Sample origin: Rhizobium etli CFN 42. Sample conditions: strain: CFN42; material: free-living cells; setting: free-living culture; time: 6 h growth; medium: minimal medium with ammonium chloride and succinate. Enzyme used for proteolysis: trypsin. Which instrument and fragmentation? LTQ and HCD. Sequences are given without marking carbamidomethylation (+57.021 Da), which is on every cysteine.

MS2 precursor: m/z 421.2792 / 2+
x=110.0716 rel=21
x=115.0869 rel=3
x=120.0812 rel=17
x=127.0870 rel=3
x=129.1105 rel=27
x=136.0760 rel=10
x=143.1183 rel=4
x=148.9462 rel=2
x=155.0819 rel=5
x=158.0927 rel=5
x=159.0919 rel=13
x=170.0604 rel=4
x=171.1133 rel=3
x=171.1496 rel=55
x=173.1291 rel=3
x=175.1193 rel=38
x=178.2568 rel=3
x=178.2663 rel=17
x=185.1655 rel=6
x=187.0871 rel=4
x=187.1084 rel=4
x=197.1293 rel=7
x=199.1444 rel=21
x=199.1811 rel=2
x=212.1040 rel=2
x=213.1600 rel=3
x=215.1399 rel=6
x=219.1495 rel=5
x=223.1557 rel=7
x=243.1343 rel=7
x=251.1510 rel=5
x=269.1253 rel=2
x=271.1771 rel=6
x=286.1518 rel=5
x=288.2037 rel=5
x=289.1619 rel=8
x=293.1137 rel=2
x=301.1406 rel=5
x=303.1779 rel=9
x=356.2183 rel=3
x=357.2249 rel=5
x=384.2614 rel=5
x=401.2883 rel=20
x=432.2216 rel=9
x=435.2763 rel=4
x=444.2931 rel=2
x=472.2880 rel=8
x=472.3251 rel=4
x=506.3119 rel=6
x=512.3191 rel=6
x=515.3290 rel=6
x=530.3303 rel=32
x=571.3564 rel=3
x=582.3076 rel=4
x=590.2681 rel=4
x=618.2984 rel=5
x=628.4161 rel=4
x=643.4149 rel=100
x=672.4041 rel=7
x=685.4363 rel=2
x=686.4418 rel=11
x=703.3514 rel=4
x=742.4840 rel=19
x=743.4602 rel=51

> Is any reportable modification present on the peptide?
Negative.

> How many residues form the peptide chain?
Residues: 7.

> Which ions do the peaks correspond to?
- 175.1193: y1 +R
- 288.2037: y2 +I
- 401.2883: y3 +L
- 530.3303: y4 +E
- 643.4149: y5 +I
- 742.4840: y6 +V
- 199.1444: b2 +VV
- 158.0927: y1-NH3
- 271.1771: y2-NH3
- 384.2614: y3-NH3
- 512.3191: y4-H2O
- 171.1496: a2
- 185.1655: int VI-CO
- 213.1600: int VI
- 215.1399: int IE-CO
- 243.1343: int IE
- 356.2183: int IEL

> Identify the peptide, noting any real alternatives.
  VVIELIR (prob. 99%)